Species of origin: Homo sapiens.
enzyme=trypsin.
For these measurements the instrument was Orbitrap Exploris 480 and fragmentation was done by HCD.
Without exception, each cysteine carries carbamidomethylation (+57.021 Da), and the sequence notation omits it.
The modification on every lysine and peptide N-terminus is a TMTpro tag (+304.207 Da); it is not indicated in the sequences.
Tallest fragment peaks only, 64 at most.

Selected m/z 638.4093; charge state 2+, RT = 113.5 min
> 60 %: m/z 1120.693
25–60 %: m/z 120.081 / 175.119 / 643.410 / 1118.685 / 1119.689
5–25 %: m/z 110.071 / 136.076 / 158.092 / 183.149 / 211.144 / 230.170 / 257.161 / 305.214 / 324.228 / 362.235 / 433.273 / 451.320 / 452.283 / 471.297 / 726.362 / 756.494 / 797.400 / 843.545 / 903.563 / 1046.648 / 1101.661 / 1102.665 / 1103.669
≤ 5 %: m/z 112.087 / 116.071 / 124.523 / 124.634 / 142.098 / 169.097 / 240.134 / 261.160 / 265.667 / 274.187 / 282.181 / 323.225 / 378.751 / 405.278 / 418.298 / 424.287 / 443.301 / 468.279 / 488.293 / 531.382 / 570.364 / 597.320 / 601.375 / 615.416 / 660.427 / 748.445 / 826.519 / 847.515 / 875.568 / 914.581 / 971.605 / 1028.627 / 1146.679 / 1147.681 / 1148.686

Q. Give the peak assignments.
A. y1 +R = 175.119 | y2 +V = 274.187 | y7 = 843.545 | y8 +A = 914.581 | b1 +G = 362.235 | b2 +A = 433.273 | b4 +PL = 643.410 | b5 +L = 756.494 | b6 +F = 903.563 | y1-17 = 158.092 | y2-17 = 257.161 | y7-17 = 826.519 | a2 = 405.278 | a4 = 615.416 | a6 = 875.568 | internal APL = 282.181 | internal PLL = 324.228 | internal PLLF = 471.297 | internal PLLFV = 570.364 | immonium R-17 = 112.087 | immonium F = 120.081 | whole tag = 305.214

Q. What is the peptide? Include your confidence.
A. GAPLLFVVR (near certain)